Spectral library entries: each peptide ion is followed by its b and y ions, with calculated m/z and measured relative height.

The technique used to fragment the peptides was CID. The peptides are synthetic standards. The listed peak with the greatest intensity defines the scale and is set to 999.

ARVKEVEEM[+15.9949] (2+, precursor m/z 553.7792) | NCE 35
MZ:166.053 | I:210 | assignment:y1; MZ:228.146 | I:100 | assignment:b2; MZ:292.679 | I:30 | assignment:b5++; MZ:295.096 | I:180 | assignment:y2; MZ:327.214 | I:60 | assignment:b3; MZ:342.214 | I:40 | assignment:b6++; MZ:406.735 | I:130 | assignment:b7++; MZ:424.138 | I:90 | assignment:y3; MZ:440.210 | I:60 | assignment:y7++; MZ:455.309 | I:509 | assignment:b4
MZ:471.256 | I:739 | assignment:b8++; MZ:518.261 | I:60 | assignment:y8++; MZ:523.207 | I:430 | assignment:y4; MZ:584.352 | I:360 | assignment:b5; MZ:652.249 | I:70 | assignment:y5; MZ:683.420 | I:759 | assignment:b6; MZ:780.344 | I:50 | assignment:y6; MZ:812.462 | I:999 | assignment:b7; MZ:879.413 | I:80 | assignment:y7; MZ:941.505 | I:749 | assignment:b8

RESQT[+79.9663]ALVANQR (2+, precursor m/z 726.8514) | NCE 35
MZ:286.151 | I:120 | assignment:b2; MZ:303.178 | I:40 | assignment:y2; MZ:373.183 | I:70 | assignment:b3; MZ:417.220 | I:130 | assignment:y3; MZ:483.226 | I:20 | assignment:b8++; MZ:488.258 | I:420 | assignment:y4; MZ:501.242 | I:130 | assignment:b4; MZ:584.280 | I:999 | assignment:y10++; MZ:587.326 | I:370 | assignment:y5; MZ:639.796 | I:40 | assignment:b11++
MZ:648.801 | I:40 | assignment:y11++; MZ:682.256 | I:130 | assignment:b5; MZ:700.410 | I:490 | assignment:y6; MZ:753.293 | I:40 | assignment:b6; MZ:771.447 | I:889 | assignment:y7; MZ:866.377 | I:160 | assignment:b7; MZ:952.461 | I:30 | assignment:y8; MZ:965.445 | I:280 | assignment:b8; MZ:1036.482 | I:80 | assignment:b9; MZ:1150.525 | I:60 | assignment:b10
MZ:1167.552 | I:100 | assignment:y10; MZ:1278.584 | I:90 | assignment:b11; MZ:1296.594 | I:10 | assignment:y11

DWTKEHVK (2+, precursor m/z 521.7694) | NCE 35
MZ:246.181 | I:100 | assignment:y2; MZ:302.114 | I:233 | assignment:b2; MZ:371.216 | I:67 | assignment:y6++; MZ:383.240 | I:100 | assignment:y3; MZ:399.182 | I:33 | assignment:b6++; MZ:403.161 | I:67 | assignment:b3; MZ:448.717 | I:100 | assignment:b7++; MZ:464.256 | I:999 | assignment:y7++; MZ:512.283 | I:433 | assignment:y4; MZ:640.378 | I:233 | assignment:y5
MZ:660.299 | I:100 | assignment:b5; MZ:741.425 | I:833 | assignment:y6; MZ:797.358 | I:166 | assignment:b6; MZ:896.426 | I:433 | assignment:b7

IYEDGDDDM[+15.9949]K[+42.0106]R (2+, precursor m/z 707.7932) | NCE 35
MZ:277.155 | I:50 | assignment:b2; MZ:345.224 | I:30 | assignment:y2; MZ:406.197 | I:40 | assignment:b3; MZ:419.174 | I:10 | assignment:y6++; MZ:492.260 | I:30 | assignment:y3; MZ:505.198 | I:30 | assignment:y8++; MZ:521.224 | I:20 | assignment:b4; MZ:569.719 | I:240 | assignment:y9++; MZ:578.246 | I:30 | assignment:b5; MZ:607.287 | I:30 | assignment:y4
MZ:620.737 | I:30 | assignment:b10++; MZ:651.251 | I:130 | assignment:y10++; MZ:693.273 | I:60 | assignment:b6; MZ:722.314 | I:40 | assignment:y5; MZ:808.300 | I:20 | assignment:b7; MZ:837.341 | I:30 | assignment:y6; MZ:894.362 | I:50 | assignment:y7; MZ:923.326 | I:20 | assignment:b8; MZ:1009.389 | I:210 | assignment:y8; MZ:1070.362 | I:20 | assignment:b9
MZ:1138.432 | I:100 | assignment:y9; MZ:1240.467 | I:999 | assignment:b10

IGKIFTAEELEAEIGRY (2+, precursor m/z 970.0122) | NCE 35
MZ:299.208 | I:40 | assignment:b3; MZ:338.182 | I:10 | assignment:y2; MZ:395.204 | I:220 | assignment:y3; MZ:412.292 | I:260 | assignment:b4; MZ:508.288 | I:360 | assignment:y4; MZ:559.360 | I:220 | assignment:b5; MZ:616.332 | I:30 | assignment:b11++; MZ:637.330 | I:250 | assignment:y5; MZ:651.851 | I:30 | assignment:b12++; MZ:660.408 | I:170 | assignment:b6
MZ:690.836 | I:30 | assignment:y12++; MZ:708.367 | I:639 | assignment:y6; MZ:731.445 | I:250 | assignment:b7; MZ:764.370 | I:20 | assignment:y13++; MZ:820.912 | I:40 | assignment:y14++; MZ:837.410 | I:509 | assignment:y7; MZ:860.488 | I:220 | assignment:b8; MZ:879.475 | I:999 | assignment:b16++; MZ:884.959 | I:430 | assignment:y15++; MZ:913.470 | I:340 | assignment:y16++
MZ:950.494 | I:340 | assignment:y8; MZ:989.530 | I:140 | assignment:b9; MZ:1079.537 | I:440 | assignment:y9; MZ:1102.614 | I:320 | assignment:b10; MZ:1208.579 | I:619 | assignment:y10; MZ:1231.657 | I:400 | assignment:b11; MZ:1279.616 | I:589 | assignment:y11; MZ:1302.694 | I:230 | assignment:b12; MZ:1380.664 | I:769 | assignment:y12; MZ:1431.737 | I:280 | assignment:b13
MZ:1527.733 | I:679 | assignment:y13; MZ:1544.821 | I:230 | assignment:b14; MZ:1601.842 | I:30 | assignment:b15; MZ:1640.817 | I:210 | assignment:y14

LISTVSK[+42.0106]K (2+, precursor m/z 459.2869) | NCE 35
MZ:147.113 | I:20 | assignment:y1; MZ:227.175 | I:250 | assignment:b2; MZ:314.207 | I:50 | assignment:b3; MZ:317.218 | I:10 | assignment:y2; MZ:346.203 | I:20 | assignment:y6++; MZ:402.745 | I:30 | assignment:y7++; MZ:404.250 | I:100 | assignment:y3; MZ:415.255 | I:50 | assignment:b4; MZ:503.319 | I:190 | assignment:y4; MZ:514.324 | I:40 | assignment:b5
MZ:604.366 | I:80 | assignment:y5; MZ:691.398 | I:999 | assignment:y6; MZ:771.461 | I:30 | assignment:b7; MZ:804.483 | I:20 | assignment:y7